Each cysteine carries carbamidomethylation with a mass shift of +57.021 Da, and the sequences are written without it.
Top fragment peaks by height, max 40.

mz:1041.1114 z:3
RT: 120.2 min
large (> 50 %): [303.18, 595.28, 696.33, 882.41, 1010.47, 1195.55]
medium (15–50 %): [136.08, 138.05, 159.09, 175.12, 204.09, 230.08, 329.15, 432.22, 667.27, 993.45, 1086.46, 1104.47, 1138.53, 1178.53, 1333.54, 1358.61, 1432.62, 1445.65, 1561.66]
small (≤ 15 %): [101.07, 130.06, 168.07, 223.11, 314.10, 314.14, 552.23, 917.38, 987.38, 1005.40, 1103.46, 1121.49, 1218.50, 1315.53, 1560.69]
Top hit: ETWDDRW(ox)VNDVEDSYGQQWTYEQR
Confidence in the match: 35%
Other contenders: ETW(ox)DDRWVNDVEDSYGQQWTYEQR (confidence 35%)
These differ only in where the modification sits.
Peak annotations, taking the likeliest candidate: Imm-Q 101.07, Imm-Y 136.08, Imm-W 159.09, y1 175.12, int ND 230.08, y2 303.18, int GQQ 314.14, int VND 329.15, y3 432.22, y4 595.28, b10^2+ 667.27, y5 696.33, y6 882.41, y7-17 993.45, b7 1005.40, y7 1010.47, b8-18 1086.46, b8 1104.47, y8-17 1121.49, y8 1138.53, y9-17 1178.53, y9 1195.55, b9 1218.50, b10-18 1315.53, b10 1333.54, y10 1358.61, b11 1432.62, y11 1445.65, y12 1560.69, b12 1561.66

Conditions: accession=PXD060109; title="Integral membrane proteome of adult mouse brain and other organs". Species: Mus musculus. Sample details: genotype: wild type; material: intestine; extract: integral membrane fraction (carbonate-extracted); time: adult. The proteins had been digested by trypsin.